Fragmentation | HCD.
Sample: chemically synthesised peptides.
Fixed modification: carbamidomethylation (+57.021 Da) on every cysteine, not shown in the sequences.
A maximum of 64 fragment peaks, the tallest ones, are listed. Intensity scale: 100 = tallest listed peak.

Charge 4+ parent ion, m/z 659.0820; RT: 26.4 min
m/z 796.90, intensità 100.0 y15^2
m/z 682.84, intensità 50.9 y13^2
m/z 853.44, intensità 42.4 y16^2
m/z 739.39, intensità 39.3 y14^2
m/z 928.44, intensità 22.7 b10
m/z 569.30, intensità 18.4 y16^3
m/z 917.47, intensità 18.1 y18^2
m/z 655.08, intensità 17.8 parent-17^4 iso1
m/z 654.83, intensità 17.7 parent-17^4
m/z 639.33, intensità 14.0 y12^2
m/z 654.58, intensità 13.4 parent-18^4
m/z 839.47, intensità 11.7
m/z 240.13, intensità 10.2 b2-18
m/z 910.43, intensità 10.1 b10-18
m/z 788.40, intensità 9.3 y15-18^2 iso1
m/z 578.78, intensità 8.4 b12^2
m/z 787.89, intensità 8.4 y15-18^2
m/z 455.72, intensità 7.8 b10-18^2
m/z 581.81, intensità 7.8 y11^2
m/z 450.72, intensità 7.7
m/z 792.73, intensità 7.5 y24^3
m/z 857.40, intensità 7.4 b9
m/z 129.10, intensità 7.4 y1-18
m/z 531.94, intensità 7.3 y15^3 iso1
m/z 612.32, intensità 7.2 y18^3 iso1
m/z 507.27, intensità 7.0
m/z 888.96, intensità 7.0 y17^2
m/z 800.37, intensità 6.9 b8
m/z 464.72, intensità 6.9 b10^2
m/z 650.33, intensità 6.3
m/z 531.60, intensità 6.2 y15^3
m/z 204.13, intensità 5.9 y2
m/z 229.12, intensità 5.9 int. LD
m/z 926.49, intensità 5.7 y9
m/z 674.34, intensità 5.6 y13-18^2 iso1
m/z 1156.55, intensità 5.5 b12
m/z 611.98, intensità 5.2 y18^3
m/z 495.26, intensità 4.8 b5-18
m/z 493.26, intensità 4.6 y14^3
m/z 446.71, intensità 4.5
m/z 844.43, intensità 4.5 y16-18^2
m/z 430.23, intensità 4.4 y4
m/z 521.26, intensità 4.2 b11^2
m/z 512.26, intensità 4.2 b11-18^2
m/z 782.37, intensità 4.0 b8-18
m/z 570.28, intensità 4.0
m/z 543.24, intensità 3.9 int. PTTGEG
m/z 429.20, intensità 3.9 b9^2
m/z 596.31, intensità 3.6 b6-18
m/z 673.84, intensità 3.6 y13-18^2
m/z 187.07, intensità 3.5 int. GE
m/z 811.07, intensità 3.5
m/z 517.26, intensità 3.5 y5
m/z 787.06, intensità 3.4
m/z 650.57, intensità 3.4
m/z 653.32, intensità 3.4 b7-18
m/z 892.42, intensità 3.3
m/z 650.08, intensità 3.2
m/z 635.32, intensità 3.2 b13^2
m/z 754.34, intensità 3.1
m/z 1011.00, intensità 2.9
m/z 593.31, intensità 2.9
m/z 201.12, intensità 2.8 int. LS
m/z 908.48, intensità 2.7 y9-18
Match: EKGPTTGEGALDLSDVHSPPKSPEGK
Certainty: 99%
Elemental formula: C112H181N31O42
Monoisotopic mass: 2632.2980 Da
Mass error: +0.3 ppm
Share of listed intensity explained: 90%
Cleavages seen: 13 of 25
Residues whose order the peaks leave open: E1-K2, G3-E8, V16-H17, S18-K21, P23-E24, G25-K26